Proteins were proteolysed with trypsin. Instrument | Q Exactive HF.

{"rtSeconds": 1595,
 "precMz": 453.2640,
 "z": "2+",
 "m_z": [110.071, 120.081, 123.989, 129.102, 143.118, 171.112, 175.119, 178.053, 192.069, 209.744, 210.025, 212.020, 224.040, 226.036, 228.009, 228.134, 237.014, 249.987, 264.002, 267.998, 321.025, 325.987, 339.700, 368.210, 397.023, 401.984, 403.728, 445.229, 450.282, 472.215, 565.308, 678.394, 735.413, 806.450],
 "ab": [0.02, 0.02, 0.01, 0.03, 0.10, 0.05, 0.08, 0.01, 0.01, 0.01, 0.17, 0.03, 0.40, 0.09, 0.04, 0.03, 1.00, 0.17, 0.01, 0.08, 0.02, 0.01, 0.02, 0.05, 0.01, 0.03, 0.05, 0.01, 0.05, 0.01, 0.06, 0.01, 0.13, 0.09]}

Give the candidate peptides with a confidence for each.
VAGLDFKR - 0.99

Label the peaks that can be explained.
175.119 → y(1) +R
450.282 → y(3) +FK
565.308 → y(4) +D
678.394 → y(5) +L
339.700 → y(5)++
735.413 → y(6) +G
368.210 → y(6)++
806.450 → y(7) +A
403.728 → y(7)++
171.112 → b(2) +VA
228.134 → b(3) +G
143.118 → a(2)
120.081 → F immonium

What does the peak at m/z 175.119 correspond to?
For m/z 175.119, the assignment is y(1): the last residue (R), charge 1+.

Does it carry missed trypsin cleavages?
1, after K7.

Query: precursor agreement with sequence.
theoretical_mz=453.2638; error=+0.4 ppm.